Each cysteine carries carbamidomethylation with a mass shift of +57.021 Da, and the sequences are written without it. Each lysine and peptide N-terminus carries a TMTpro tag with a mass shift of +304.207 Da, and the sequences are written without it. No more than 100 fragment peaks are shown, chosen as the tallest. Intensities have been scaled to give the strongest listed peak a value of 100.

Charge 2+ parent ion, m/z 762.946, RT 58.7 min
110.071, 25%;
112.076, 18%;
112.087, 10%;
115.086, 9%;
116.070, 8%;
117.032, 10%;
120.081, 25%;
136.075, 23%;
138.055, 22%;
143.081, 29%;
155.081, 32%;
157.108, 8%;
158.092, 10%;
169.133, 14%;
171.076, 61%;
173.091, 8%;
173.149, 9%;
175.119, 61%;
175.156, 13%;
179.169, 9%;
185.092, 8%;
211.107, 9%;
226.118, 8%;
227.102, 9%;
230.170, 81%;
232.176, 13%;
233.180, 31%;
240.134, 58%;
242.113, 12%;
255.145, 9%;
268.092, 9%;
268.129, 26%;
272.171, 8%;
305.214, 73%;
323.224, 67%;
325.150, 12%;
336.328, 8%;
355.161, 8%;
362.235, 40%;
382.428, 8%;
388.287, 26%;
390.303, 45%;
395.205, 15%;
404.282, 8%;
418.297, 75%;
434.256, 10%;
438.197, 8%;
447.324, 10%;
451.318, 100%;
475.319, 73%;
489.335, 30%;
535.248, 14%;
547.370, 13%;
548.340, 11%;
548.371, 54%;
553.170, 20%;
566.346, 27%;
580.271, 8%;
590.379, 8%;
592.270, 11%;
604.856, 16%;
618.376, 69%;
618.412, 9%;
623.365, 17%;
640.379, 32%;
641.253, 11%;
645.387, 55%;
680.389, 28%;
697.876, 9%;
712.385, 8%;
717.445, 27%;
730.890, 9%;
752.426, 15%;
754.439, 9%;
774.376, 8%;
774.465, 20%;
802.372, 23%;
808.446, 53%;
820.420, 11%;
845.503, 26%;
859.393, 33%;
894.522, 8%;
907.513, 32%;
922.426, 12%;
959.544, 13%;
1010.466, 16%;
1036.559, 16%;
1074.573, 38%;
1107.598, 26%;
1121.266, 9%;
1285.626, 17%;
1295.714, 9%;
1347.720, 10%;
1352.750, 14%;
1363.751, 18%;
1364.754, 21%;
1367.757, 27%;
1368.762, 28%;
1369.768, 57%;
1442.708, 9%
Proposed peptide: IAEVGAGGN(deam)K
Probability correct: 99%
Calculated monoisotopic mass: 1523.8805 Da
Cleavages seen: 9 of 9
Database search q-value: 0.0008
Protein: Transcriptional activator protein Pur-alpha (PURA, Q00577)
Residues: 88-97
Taxon: Homo sapiens
Order not fixed by the main ion series: none
Annotation: 305.214 [whole tag], 390.303 [a1], 418.297 [b1], 451.318 [y1], 489.335 [b2], 566.346 [y2], 590.379 [a3], 618.376 [b3], 623.365 [y3], 680.389 [y4], 717.445 [b4], 754.439 [precursor-NH3^2+], 774.465 [b5], 808.446 [y6], 845.503 [b6], 907.513 [y7], 959.544 [b8], 1036.559 [y8], 1074.573 [b9], 1107.598 [y9]

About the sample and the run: Sampled organism(s): Homo sapiens. Proteins were cut into peptides with trypsin. Acquisition details: instrument Orbitrap Exploris 480, fragmentation HCD.